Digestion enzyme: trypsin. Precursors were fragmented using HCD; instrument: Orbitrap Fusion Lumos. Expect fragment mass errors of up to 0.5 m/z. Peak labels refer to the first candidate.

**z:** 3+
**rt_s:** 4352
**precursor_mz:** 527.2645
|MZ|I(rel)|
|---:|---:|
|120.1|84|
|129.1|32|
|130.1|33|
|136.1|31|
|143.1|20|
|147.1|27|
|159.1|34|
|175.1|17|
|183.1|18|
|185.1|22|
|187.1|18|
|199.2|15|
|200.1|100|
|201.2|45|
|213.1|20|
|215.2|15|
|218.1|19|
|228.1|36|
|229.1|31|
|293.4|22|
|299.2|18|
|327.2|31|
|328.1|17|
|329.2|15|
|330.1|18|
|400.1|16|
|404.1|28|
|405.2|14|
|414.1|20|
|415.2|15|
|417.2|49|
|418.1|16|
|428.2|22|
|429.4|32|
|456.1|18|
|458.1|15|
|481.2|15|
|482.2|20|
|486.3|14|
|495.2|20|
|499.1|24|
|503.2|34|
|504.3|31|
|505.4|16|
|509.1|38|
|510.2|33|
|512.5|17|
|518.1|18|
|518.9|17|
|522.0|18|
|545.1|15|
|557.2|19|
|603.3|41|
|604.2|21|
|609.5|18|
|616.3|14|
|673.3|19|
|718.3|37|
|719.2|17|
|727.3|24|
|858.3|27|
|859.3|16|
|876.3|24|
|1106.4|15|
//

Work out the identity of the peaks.
147.1	y1+
218.1	y2+
417.2	y4+
603.3	y5+
718.3	y6+
876.3	y8+
512.5	y9++
228.1	b2+
327.2	b3+
456.1	b4+
557.2	b5+
129.1	y1-H2O+
299.2	a3+
428.2	a4+
200.1	a2+ or y2-H2O+
120.1	immonium F
159.1	immonium W
418.1	y4+ M+1
604.2	y5+ M+1
719.2	y6+ M+1

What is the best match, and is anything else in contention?
NLVETFGTDWAQAK (prob. 99%)

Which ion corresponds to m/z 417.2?
The ion y4+ accounts for m/z 417.2: the last 4 residues (AQAK), charge 1+.

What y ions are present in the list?
y1, y2, y4, y5, y6, y8 and y9.

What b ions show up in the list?
b2, b3, b4 and b5.